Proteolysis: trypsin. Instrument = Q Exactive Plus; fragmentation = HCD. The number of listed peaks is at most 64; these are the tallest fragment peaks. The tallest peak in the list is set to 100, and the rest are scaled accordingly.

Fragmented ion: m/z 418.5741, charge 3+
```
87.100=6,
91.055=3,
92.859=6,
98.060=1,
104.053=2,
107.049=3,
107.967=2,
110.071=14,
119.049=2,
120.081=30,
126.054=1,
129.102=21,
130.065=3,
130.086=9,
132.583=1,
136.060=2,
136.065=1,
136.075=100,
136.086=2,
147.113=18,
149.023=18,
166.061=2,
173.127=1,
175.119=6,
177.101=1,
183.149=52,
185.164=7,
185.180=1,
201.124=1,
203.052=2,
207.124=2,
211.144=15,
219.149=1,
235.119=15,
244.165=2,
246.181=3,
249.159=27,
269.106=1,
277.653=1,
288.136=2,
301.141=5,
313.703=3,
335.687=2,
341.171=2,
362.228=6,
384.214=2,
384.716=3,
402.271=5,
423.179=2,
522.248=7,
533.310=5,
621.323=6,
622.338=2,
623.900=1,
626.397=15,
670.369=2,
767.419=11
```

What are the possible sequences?
LYPLPHMGVVK (98%)

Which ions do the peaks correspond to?
y1 147.113 | y2 246.181 | y3(2+) 173.127 | y4 402.271 | y5 533.310 | y6 670.369 | y6(2+) 335.687 | y7 767.419 | y7(2+) 384.214 | y1-H2O 129.102 | y1-NH3 130.086 | a2 249.159 | int. PL-CO 183.149 | int. PH-CO 207.124 | int. PL 211.144 | int. PH 235.119 | int. HM 269.106 | int. MGV 288.136 | int. PHMG 423.179 | int. PHMGV 522.248 | imm. M 104.053 | imm. H 110.071 | imm. Y 136.075